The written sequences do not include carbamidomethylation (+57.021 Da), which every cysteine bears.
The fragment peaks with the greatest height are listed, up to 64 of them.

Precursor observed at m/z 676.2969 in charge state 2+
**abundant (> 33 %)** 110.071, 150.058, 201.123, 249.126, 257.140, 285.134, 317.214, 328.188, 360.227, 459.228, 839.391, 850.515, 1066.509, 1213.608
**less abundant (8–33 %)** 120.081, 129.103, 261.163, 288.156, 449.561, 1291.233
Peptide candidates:
  SLSPDCGGSIEVM | 90%
Modifications: only the fixed ones | Calculated monoisotopic mass: 1350.5796 Da | Matched intensity: 21% | Source protein: WD repeat-containing protein 36 (WDR36, Q8NI36) | Protein positions: 805-817 | Taxon: Homo sapiens | Precursor neutral mass: 1350.579 Da | Peptide ends: one end was not made by the enzyme
Assignments: 150.058 = y1, 201.123 = b2, 249.126 = y2, 288.156 = b3

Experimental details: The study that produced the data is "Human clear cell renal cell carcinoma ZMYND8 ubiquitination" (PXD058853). Taxon: Homo sapiens. The sample: strain: HEK293T; material: cell lysate immunoprecipitate; genotype: overexpression of tagged ZMYND8, ubiquitin and SPOP. The sample was digested using trypsin. The instrument used was LTQ Orbitrap Elite. The software merged each recognised isotope cluster into one peak at charge 1.